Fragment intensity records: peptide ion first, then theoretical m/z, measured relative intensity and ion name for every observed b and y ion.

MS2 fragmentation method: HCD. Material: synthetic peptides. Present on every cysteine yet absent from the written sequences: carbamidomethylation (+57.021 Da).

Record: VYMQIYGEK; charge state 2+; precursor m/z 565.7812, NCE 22
147.113	30	y1
263.139	490	b2
333.177	70	y3
394.180	50	b3
434.715	140	y7^2
496.240	100	y4
516.247	110	y8^2
522.238	30	b4
609.324	100	y5
635.322	40	b5
737.383	220	y6
798.385	30	b6
868.423	999	y7
984.450	20	b8
1031.487	200	y8

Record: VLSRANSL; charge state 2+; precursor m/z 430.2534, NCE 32
132.102	110	y1
213.160	60	b2
219.134	60	y2
456.293	20	b4
560.315	30	y5
641.373	90	b6
647.347	999	y6
728.405	80	b7
760.431	470	y7

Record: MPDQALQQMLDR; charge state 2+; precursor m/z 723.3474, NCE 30
175.119	351	y1
229.101	110	b2
290.146	165	y2
344.127	230	b3
403.230	198	y3
472.186	198	b4
534.270	285	y4
543.223	176	b5
551.787	44	y9^2
656.307	88	b6
657.827	999	y11^2
662.329	450	y5
784.366	55	b7
790.388	856	y6
903.472	944	y7
912.424	66	b8
974.509	922	y8
1043.465	22	b9
1102.567	417	y9
1217.594	626	y10
1271.576	22	b11
1314.647	252	y11

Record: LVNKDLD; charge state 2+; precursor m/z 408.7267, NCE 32
134.045	320	y1
213.160	300	b2
247.129	40	y2
490.251	509	y4
570.325	450	b5
604.294	999	y5
703.362	360	y6

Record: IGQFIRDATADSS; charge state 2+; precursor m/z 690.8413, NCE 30
106.050	190	y1
171.113	390	b2
193.082	939	y2
299.171	709	b3
308.109	160	y3
415.730	70	b7^2
446.240	270	b4
501.772	140	b9^2
537.291	130	b10^2
594.804	380	b11^2
638.320	220	b12^2
715.425	150	b6
822.359	310	y8
830.452	260	b7
901.489	380	b8
935.443	300	y9
1002.537	549	b9
1073.574	709	b10
1082.511	480	y10
1188.601	999	b11
1267.591	320	y12
1275.633	70	b12

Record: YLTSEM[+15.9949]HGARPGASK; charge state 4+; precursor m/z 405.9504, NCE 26
147.113	20	y1
277.155	120	b2
343.175	30	y10^3
372.212	70	y8^2
386.189	30	y11^3
415.200	240	y12^3
440.741	110	y9^2
448.882	999	y13^3
459.256	40	y5
465.234	20	b4
486.577	130	y14^3
514.259	90	y10^2
578.780	190	y11^2
622.296	360	y12^2
672.820	130	y13^2
743.416	30	y8
880.475	10	y9

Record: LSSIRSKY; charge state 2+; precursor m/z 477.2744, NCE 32
182.081	140	y1
201.123	150	b2
310.176	10	y2
377.216	70	y6^2
386.737	10	b7^2
397.208	20	y3
420.732	210	y7^2
553.309	70	y4
557.341	30	b5
644.373	20	b6
666.393	80	y5
753.425	659	y6
772.468	120	b7
840.457	999	y7

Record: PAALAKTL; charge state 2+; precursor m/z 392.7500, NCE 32
132.102	490	y1
169.097	939	b2
233.150	410	y2
240.134	999	b3
327.203	410	b7^2
344.224	30	y7^2
353.218	380	b4
361.245	440	y3
424.255	210	b5
432.282	270	y4
545.366	80	y5
616.403	170	y6
687.440	290	y7

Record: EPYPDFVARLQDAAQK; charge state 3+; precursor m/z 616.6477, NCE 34
147.113	290	y1
227.103	50	b2
275.171	140	y2
346.208	100	y3
417.246	280	y4
465.262	40	y8^2
500.780	210	y9^2
532.273	80	y5
550.315	240	y10^2
623.849	519	y11^2
660.331	40	y6
681.362	519	y12^2
729.889	999	y13^2
773.415	50	y7
811.420	170	y14^2
929.516	10	y8
1000.553	60	y9
1099.622	20	y10
1246.690	20	y11
1361.717	10	y12

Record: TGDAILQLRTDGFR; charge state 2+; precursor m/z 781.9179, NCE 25
175.119	90	y1
274.103	30	b3
345.140	60	b4
379.209	699	y3
458.225	70	b5
494.236	20	y4
553.309	20	y9^2
571.309	20	b6
595.283	30	y5
645.370	999	y11^2
702.883	60	y12^2
731.394	20	y13^2
751.385	20	y6
812.451	20	b8
968.552	20	b9
1105.611	20	y9
1184.627	619	b11
1241.648	10	b12
1388.717	50	b13

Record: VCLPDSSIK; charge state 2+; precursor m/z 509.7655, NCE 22
147.113	20	y1
260.106	769	b2
373.190	300	b3
380.216	20	y7^2
434.261	50	y4
460.231	220	y8^2
549.288	20	y5
646.341	999	y6
759.425	959	y7
919.455	160	y8

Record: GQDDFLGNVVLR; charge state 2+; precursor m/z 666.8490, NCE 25
175.119	120	y1
186.087	350	b2
288.203	140	y2
301.114	100	b3
387.271	180	y3
416.141	110	b4
486.340	80	y4
563.210	130	b5
600.383	90	y5
638.338	10	y11^2
657.404	999	y6
676.294	140	b6
733.315	10	b7
770.488	500	y7
917.557	190	y8
946.427	20	b9
1032.584	140	y9
1045.495	20	b10
1147.611	380	y10
1158.579	20	b11

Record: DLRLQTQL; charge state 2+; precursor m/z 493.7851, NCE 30
132.102	310	y1
229.118	120	b2
260.160	90	y2
313.685	180	b5^2
361.208	110	y3
364.208	310	b6^2
385.219	200	b3
498.303	230	b4
626.362	999	b5
727.410	480	b6
758.452	90	y6
855.468	420	b7

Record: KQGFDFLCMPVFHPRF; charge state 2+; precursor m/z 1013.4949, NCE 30
257.161	133	b2
419.240	866	y3
461.251	133	b4
556.299	466	y4
576.278	400	b5
703.367	200	y5
723.346	133	b6
802.436	67	y6
836.430	200	b7
885.418	200	y14^2
899.489	999	y7
930.955	133	b15^2
949.447	266	y15^2
996.461	266	b8
1030.529	400	y8
1127.501	200	b9
1190.560	666	y9
1303.644	266	y10
1450.712	200	y11